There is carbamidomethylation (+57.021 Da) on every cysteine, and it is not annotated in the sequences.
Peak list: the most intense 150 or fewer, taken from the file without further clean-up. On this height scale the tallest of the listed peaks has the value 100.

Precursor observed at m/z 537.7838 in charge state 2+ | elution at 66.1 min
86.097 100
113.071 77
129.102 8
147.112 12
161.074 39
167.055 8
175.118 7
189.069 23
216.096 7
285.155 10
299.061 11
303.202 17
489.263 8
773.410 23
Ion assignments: 147.112 = y1 +K, 303.202 = y3 +GV, 489.263 = y5 +AD, 773.410 = y8 +GNL, 189.069 = b2 +GM, 129.102 = y1-H2O, 161.074 = a2, 285.155 = int LGN, 86.097 = imm. L/I
Top hit: GMLGNLADGVK
P(correct): 0.99
Chemical formula: C45H79N13O15S
Calculated mass: 1073.5539 Da
Precursor error: -0.8 ppm
Bond coverage: 5 of 10
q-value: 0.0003
Stretches of unproven order: G1-M2, G4-L6, A7-D8, G9-V10

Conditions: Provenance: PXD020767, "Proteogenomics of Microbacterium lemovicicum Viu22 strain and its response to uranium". The sample under study is from Microbacterium sp. LEw-1055. Sample details: strain: Viu22. Protease used: trypsin. Measured on Q Exactive HF.